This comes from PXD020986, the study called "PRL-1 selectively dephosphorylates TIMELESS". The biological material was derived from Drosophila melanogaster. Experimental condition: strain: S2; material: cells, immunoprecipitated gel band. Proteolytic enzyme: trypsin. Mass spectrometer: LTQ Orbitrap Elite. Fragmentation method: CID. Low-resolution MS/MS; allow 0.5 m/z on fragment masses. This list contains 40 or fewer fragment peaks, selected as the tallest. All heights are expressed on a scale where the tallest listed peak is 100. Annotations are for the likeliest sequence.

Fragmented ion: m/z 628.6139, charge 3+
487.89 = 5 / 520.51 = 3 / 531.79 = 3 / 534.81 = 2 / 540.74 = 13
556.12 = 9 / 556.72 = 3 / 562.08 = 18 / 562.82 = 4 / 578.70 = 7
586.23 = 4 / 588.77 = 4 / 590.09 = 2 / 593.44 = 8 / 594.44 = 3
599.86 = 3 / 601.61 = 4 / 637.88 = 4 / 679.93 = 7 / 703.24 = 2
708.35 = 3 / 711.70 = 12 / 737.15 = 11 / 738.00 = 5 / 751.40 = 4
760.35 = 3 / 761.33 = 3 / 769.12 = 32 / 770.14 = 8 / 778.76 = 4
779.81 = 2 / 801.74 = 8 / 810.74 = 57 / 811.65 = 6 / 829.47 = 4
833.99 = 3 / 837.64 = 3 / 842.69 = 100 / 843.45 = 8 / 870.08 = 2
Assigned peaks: y5+ = 593.44, y6+ +D = 708.35, y11++ = 711.70, y12++ +D = 769.12, y13++ +M(ox) = 842.69, y13+++ = 562.08, y9++ or y13-H2O+++ = 556.12, y5+ 13C = 594.44
Ranking:
* SIM(ox)DFYHHEDLSVM(ox)K, almost certain
Modified residues: oxidation on M3 and oxidation on M14
Precursor error: -1.6 ppm
Share of listed intensity explained: 48%
Bond coverage: 5 of 14
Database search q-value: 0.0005
Species: Drosophila melanogaster